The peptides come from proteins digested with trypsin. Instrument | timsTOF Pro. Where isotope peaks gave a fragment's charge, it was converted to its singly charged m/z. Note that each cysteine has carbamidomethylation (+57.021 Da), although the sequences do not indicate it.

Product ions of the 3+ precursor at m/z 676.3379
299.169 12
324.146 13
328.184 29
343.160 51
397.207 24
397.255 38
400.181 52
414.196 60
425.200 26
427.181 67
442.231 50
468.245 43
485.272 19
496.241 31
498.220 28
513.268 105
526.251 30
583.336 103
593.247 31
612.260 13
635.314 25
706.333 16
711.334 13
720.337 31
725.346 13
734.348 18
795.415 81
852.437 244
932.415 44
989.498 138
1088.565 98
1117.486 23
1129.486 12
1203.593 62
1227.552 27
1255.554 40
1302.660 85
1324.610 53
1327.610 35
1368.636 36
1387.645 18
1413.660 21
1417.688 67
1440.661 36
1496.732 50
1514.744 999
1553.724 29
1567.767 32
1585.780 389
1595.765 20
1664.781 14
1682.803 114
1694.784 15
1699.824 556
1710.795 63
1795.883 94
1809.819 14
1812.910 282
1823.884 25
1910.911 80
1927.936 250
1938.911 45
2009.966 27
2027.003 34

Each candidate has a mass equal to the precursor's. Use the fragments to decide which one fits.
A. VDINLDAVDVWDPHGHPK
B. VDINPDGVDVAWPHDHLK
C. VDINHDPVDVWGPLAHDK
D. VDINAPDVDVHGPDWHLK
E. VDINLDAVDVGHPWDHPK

D - VDINAPDVDVHGPDWHLK. The number of matched b and y ions is 6 for A, 8 for B, 6 for C, 18 for D and 6 for E.

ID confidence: secure
Peak labels:
397.255	y3
583.336	y4
795.415	y6
852.437	y7
989.498	y8
1088.565	y9
1203.593	y10
1302.660	y11
1417.688	y12
1514.744	y13
1585.780	y14
1699.824	y15
1812.910	y16
1927.936	y17
328.184	b3
442.231	b4
513.268	b5
725.346	b7
1496.732	y13-H2O
1567.767	y14-H2O
1682.803	y15-NH3
1795.883	y16-NH3
1910.911	y17-NH3
425.200	b4-NH3
496.241	b5-NH3
485.272	a5
2027.003	precursor
324.146	int WH
343.160	int DIN
414.196	int DINA
427.181	int PDVD
526.251	int PDVDV